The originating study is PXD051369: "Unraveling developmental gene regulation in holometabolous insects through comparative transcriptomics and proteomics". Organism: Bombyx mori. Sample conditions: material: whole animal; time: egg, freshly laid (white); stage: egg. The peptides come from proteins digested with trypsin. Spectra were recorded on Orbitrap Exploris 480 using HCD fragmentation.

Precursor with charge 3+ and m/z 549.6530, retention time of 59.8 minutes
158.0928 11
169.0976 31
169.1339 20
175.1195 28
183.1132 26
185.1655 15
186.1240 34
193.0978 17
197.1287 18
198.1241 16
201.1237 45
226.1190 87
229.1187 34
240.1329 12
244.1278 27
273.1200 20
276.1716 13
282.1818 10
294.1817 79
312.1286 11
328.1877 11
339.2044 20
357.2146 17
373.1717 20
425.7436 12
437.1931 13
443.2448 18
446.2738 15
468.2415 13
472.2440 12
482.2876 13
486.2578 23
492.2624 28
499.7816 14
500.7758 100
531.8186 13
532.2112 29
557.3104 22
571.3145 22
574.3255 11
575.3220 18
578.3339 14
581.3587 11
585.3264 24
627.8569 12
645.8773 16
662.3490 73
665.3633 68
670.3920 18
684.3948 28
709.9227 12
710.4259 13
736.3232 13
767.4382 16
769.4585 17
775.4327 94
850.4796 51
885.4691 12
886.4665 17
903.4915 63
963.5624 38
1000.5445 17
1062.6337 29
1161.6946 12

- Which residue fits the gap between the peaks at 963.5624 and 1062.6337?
  The difference is 99.0713, which corresponds to valine (V), residue mass 99.0684.

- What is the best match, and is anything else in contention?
  LDKEVVIK[+57.0215]SNAVFK
Probability: 90%
Close rivals: none found

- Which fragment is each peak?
  197.1287: y3^2
201.1237: a2
229.1187: b2
273.1200: internal-SNA
276.1716: y2-18
294.1817: y2
328.1877: internal-EVV
339.2044: b3-18
357.2146: b3
373.1717: internal-DKE
425.7436: y7^2
446.2738: y4-18
468.2415: b4-18
472.2440: internal-DKEV
482.2876: y8^2
486.2578: b4
531.8186: y9^2
578.3339: y5
581.3587: y10^2
585.3264: b5
627.8569: b11^2
645.8773: y11^2
665.3633: y6
684.3948: b6
709.9227: y12^2
710.4259: y12^2 isotope
767.4382: y13^2
850.4796: y7
963.5624: y8
1062.6337: y9
1161.6946: y10

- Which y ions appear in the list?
  y2, y3, y5, y6, y7, y8, y9, y10, y11, y12 and y13.

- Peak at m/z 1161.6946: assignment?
  The peak at m/z 1161.6946 is the ion y10, which here means the last 10 residues (VVIKSNAVFK), charge 1+.

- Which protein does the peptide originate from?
  Apolipophorins (A0A8R2AHC4), residues 2218 to 2231 (shared; other genes: 2).

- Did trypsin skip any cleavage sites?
  No cut occurred after K3, so the count is 1.